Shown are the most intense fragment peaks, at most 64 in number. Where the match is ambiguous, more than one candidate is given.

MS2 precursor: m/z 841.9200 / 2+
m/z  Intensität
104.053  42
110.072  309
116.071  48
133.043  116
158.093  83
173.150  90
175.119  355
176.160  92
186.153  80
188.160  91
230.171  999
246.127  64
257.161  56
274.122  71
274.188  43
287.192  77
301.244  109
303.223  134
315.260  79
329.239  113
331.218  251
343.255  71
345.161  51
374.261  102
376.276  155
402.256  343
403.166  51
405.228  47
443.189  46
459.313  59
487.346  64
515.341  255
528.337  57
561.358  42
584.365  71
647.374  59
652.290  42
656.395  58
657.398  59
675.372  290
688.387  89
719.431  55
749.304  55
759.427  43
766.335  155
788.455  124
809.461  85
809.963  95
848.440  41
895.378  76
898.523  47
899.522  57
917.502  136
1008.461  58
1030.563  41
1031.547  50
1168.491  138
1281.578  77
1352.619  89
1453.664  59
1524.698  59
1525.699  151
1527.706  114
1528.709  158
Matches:
1) (+229.16)-TAIC(+57.02)IENSC(+57.02)MVR - 99%
Modifications: a TMT 6/10/11-plex tag on the N-terminus, carbamidomethylation on C4 and carbamidomethylation on C9 | Elemental formula: C65[13C]4H120N19[15N]O22S3 | Share of listed intensity explained: 62% | Cleavages seen: 10 of 11 | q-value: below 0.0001 | Stretches of unproven order: S8-C9
Assigned peaks:
230.171,whole tag
175.119,y1
402.256,b2
675.372,b4
515.341,b3
331.218,b1
766.335,y6
1168.491,y9
917.502,b6
303.223,a1
788.455,b5
133.043,imm(C(cam))
374.261,a2
1352.619,y11
158.093,y1-NH3
1281.578,y10
895.378,y7
274.122,internal IC(+57.02)
487.346,a3
246.127,internal IC(+57.02)-CO
647.374,a4
1008.461,y8
257.161,y2-NH3
749.304,y6-NH3
403.166,internal C(+57.02)IE
345.161,internal AIC(+57.02)
1031.547,b7
405.228,y3
274.188,y2
104.053,imm(M)
652.290,y5

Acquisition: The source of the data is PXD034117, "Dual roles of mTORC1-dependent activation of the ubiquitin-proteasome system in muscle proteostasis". The sample material stems from Mus musculus. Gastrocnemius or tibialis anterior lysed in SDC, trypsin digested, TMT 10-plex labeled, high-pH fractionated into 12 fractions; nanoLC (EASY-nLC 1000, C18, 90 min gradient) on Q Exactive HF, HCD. Experimental condition: material: skeletal muscle. Enzyme used for proteolysis: trypsin. The instrument was Q Exactive HF.